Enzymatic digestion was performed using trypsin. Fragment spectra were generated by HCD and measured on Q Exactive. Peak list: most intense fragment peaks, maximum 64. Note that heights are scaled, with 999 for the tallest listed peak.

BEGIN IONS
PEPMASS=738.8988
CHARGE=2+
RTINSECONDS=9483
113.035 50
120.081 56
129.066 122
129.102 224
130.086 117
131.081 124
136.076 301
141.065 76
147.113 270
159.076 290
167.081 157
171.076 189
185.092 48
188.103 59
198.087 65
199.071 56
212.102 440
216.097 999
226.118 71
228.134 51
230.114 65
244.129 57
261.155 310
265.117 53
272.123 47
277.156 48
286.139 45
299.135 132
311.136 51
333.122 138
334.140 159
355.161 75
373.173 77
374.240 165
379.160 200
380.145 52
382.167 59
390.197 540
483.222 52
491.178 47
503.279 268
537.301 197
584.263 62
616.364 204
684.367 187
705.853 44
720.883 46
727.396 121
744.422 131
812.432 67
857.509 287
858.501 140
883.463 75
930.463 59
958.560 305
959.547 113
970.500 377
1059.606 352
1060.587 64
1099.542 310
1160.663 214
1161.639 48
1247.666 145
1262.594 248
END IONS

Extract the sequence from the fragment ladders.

The 2+ precursor ion, m/z 738.8988, has neutral mass 1475.783 Da.

Start at 19.018 (water plus a proton) and follow the y series from the C-terminus:
y1 147.113: +128.095 = K
y3 390.197: +243.084 = a gap that may be D + Q, or E + N, or G + W (this step gives no order)
y4 503.279: +113.082 = L/I
y5 616.364: +113.085 = L/I
y6 744.422: +128.058 = Q
y7 857.509: +113.087 = L/I
y8 958.560: +101.051 = T
y9 1059.606: +101.046 = T
y10 1160.663: +101.057 = T
What remains between the final y ion and the whole peptide (MH+)? 316.13 = a gap that may be C(+57.02) + R (this step gives no order)

Stepping through the b ions from the N-terminus, beginning from a proton (1.007):
b2 159.076: +158.069 = a gap that may be A + S, or G + T (this step gives no order)
b3 230.114: +71.038 = A

Across the two ladders, b 230.114 to the complement of y 1160.663: 87.02 = S

Together the steps give {158.069}ASTTTLQLL{243.084}K, with each open stretch written as its mass. Each L may be isoleucine.

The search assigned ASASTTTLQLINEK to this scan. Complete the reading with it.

158.069 = AS (calculated 158.069)
243.084 = NE (calculated 243.086)
Total: 1475.783 Da calculated, 1475.783 Da from the precursor.

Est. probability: 95%
Fragment annotation:
129.102,y1-H2O
130.086,y1-NH3
131.081,a2
141.065,b2-H2O
147.113,y1
159.076,b2
212.102,b3-H2O
228.134,internal IN
230.114,b3
299.135,b4-H2O
373.173,y3-NH3
390.197,y3
503.279,y4
616.364,y5
727.396,y6-NH3
744.422,y6
857.509,y7
958.560,y8
1059.606,y9
1160.663,y10
1247.666,y11
Probably mixed in: TNYESAQFYLNK, charge 2, m/z 739.35; its peaks: b2 216.097, y2 261.155, y3 374.240, b3 379.160, y4 537.301, y5 684.367, y6 812.432, y7 883.463, y8 970.500, y9 1099.542